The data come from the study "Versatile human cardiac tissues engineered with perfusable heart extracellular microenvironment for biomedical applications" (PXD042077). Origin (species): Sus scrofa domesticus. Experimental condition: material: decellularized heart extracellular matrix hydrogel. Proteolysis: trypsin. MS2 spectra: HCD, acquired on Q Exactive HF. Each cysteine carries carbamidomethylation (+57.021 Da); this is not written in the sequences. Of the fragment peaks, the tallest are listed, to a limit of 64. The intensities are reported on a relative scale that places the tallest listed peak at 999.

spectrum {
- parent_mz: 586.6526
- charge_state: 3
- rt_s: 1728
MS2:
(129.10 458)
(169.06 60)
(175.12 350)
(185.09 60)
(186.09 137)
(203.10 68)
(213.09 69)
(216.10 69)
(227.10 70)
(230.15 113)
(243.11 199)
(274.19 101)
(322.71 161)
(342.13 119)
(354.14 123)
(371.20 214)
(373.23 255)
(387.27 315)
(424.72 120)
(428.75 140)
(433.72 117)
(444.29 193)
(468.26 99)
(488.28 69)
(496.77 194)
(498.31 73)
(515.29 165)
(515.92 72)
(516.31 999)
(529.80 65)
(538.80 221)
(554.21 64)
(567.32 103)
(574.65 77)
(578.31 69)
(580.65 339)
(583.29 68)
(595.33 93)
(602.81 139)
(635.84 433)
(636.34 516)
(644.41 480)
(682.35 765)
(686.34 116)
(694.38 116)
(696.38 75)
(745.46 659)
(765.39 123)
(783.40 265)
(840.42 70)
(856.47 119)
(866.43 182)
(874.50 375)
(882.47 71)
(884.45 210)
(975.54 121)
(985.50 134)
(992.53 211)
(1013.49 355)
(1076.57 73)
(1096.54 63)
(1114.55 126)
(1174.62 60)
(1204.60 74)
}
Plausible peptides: {"VDRPVDTTETKEIVR": "almost certain"}
Mods: none
Chemical formula: C74H128N22O27
Monoisotopic mass: 1756.9319 Da
Mass error: +2.3 ppm
Explained intensity: 66%
Bond coverage: 13 of 14
Observed mass: 1756.936 Da
Residues whose order the peaks leave open: V1-D2
Fragment annotation:
y1: 175.12
y2: 274.19
y3: 387.27
y4: 516.31
y5: 644.41
y5 2+: 322.71
y6: 745.46
y6 2+: 373.23
y7: 874.50
y8: 975.54
y8 2+: 488.28
y9 2+: 538.80
y12 2+: 694.38
y13 3+: 515.29
b3: 371.20
b4: 468.26
b5: 567.32
b6: 682.35
b7: 783.40
b8: 884.45
b9: 1013.49
b10: 1114.55
b12 2+: 686.34
y4-H2O: 498.31
y7-H2O 2+: 428.75
y9-H2O 2+: 529.80
b7-H2O: 765.39
b8-H2O: 866.43
b8-H2O 2+: 433.72
b10-H2O: 1096.54
a9: 985.50
p-H2O 3+: 580.65
internal TT-H2O: 185.09
internal TT: 203.10
internal TK: 230.15